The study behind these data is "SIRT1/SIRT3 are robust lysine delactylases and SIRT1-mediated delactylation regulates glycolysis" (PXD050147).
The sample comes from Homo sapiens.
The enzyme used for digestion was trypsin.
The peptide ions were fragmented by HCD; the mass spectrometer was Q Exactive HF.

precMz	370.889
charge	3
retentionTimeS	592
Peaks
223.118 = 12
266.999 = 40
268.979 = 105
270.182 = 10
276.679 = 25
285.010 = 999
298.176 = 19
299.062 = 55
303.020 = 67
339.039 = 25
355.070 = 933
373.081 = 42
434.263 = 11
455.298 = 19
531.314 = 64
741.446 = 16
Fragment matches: y3+ +K[+72.0211]SK = 434.263, y4+ +P = 531.314, y6+ +PL = 741.446
Proposed sequence: PSGKPLPK[+72.0211]SK
Match confidence: 0.35
Other possibilities: PSGKPLPKSK[+72.0211] (0.05); something unlisted (0.60)
Localization is not certain.